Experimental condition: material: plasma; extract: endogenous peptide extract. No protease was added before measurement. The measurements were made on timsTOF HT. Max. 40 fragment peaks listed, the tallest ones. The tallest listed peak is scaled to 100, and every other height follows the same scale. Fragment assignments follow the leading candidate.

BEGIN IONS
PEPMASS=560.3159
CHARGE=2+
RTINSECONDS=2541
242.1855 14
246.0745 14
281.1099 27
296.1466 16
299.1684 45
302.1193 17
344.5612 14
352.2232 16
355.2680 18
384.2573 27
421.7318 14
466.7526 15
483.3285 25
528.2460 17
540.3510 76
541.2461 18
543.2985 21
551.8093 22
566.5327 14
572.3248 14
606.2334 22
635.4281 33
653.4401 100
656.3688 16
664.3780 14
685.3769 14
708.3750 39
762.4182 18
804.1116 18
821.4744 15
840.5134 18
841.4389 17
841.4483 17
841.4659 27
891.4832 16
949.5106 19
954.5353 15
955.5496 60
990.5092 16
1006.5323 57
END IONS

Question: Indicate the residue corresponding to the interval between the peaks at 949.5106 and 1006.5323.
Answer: For a gap of 57.0217, the match is glycine (G), with residue mass 57.0215.

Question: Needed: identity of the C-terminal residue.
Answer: F = phenylalanine.

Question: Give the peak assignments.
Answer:
* 281.11 = y(2)+
* 708.38 = y(5)+
* 949.51 = y(7)+
* 1006.53 = y(8)+
* 299.17 = b(3)+
* 540.35 = b(5)+
* 653.44 = b(6)+
* 954.54 = b(8)+
* 466.75 = y(7)-NH3++
* 635.43 = b(6)-H2O+
* 551.81 = precursor-NH3++
* 242.19 = int. LK
* 355.27 = int. LKI
* 483.33 = int. QLKI

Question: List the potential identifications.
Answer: IGQLKIWDF (confidence 0.99)

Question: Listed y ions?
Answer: y2, y5, y7 and y8.

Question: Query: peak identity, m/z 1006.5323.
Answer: m/z 1006.5323 is identified as y(8)+, representing the last 8 residues (GQLKIWDF), charge 1+.